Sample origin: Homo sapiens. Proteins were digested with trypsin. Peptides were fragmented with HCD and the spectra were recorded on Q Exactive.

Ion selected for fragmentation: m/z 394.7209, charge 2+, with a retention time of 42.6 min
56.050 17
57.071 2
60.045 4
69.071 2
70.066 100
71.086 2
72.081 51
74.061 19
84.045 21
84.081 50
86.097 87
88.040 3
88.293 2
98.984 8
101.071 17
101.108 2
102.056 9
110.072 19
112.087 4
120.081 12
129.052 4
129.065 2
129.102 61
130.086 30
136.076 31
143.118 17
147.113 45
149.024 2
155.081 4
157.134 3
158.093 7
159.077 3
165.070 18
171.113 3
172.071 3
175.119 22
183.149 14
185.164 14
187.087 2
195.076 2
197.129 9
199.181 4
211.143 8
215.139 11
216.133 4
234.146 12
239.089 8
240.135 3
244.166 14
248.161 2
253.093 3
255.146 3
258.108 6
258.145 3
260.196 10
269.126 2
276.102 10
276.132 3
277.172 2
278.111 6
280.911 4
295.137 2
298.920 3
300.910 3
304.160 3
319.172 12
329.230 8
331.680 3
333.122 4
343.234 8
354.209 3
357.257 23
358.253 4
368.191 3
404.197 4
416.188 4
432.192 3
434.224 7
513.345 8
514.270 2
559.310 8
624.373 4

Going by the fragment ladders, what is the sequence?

Precursor m/z 394.7209, charge 2+, neutral mass 787.427 Da.

The y series is read from the C-terminus and starts from water plus a proton (19.018):
y1 147.113: +128.095 = K
y2 260.196: +113.083 = L/I
y3 357.257: +97.061 = P
y? 513.345: +156.088 = perhaps R, or G + V (order unknown)
Remaining mass between the last y ion and MH+: 275.09 = perhaps M(+15.99) + Q (order unknown)

b ladder, starting at 1.007 for a proton, read from the N-terminus:
b2 276.102: +275.095 = perhaps M(+15.99) + Q (order unknown)
b3 333.122: +57.020 = G
b4 432.192: +99.070 = V
MH+ less water exceeds the last b ion by 338.23, corresponding to an unread stretch

Putting the steps together: <275.095>GVPLK. This is not a full sequence. I and L are not distinguished.

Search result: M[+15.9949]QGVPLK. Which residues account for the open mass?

The gap of 275.095 is M[+15.9949]Q, calculated 275.094.
The peptide's calculated mass is 787.426 Da.

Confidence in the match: good
Interpreted peaks: imm P = 70.07 | imm L/I = 86.10 | y1-H2O = 129.10 | imm V = 72.08 | imm K-NH3 = 84.08 | y1 = 147.11 | y1-NH3 = 130.09 | y3 = 357.26 | imm Q-NH3 = 84.05 | imm Q = 101.07 | y2 = 260.20 | b2 = 276.10 | y5 = 513.35 | y6-NH3 = 624.37 | b3 = 333.12 | a4 = 404.20 | b4-CH4SO = 368.19 | b4 = 432.19 | b3-CH4SO = 269.13 | imm K = 101.11